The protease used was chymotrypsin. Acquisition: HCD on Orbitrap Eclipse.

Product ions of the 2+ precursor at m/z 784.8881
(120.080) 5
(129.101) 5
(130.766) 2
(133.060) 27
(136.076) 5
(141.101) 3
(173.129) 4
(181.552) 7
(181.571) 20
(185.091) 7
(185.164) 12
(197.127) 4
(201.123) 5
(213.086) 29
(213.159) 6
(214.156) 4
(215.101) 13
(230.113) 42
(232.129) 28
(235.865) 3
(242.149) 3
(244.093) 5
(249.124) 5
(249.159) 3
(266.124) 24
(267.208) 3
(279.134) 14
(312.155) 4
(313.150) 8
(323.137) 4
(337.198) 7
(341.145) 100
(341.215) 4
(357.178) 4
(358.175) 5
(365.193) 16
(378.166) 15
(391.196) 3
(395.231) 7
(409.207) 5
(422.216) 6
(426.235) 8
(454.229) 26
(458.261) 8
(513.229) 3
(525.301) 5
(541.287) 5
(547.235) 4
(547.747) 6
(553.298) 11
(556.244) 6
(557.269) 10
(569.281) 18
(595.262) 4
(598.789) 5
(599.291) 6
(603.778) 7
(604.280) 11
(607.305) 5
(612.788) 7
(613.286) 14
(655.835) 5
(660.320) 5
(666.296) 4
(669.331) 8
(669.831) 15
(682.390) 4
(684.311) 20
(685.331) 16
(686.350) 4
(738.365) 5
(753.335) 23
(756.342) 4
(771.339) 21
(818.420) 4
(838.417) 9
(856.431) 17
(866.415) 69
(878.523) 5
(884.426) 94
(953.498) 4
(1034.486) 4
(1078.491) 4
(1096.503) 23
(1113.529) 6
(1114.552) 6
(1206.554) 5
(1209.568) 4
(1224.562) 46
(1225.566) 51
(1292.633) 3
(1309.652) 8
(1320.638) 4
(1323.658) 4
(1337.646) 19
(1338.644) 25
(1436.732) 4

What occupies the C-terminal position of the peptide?
Asparagine (N).

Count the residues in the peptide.
Number of residues: 15.

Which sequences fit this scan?
- AGHVGFDSLPDQLVN	99%

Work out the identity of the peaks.
  120.080 Imm-F
  133.060 y1
  173.129 int. SL-CO
  185.091 int. PD-CO
  185.164 int. LV-CO
  201.123 int. SL
  213.086 int. PD
  213.159 int. LV
  214.156 int. QL-CO
  215.101 y2-NH3
  232.129 y2
  242.149 int. QL
  244.093 int. DQ
  266.124 b3
  337.198 a4
  341.145 int. PDQ
  341.215 int. QLV
  357.178 int. DQL
  365.193 b4
  422.216 b5
  454.229 int. LPDQ
  541.287 a6
  553.298 int. PDQLV
  569.281 b6
  603.778 b12-H2O++
  604.280 b12-NH3++
  612.788 b12++
  660.320 b13-H2O++
  666.296 b7-H2O
  669.331 b13++
  684.311 b7
  753.335 b8-H2O
  771.339 b8
  856.431 a9
  866.415 b9-H2O
  884.426 b9
  1078.491 b11-H2O
  1096.503 b11
  1206.554 b12-H2O
  1224.562 b12
  1225.566 b12 13C
  1309.652 a13
  1320.638 b13-NH3
  1337.646 b13
  1338.644 b13 13C
  1436.732 b14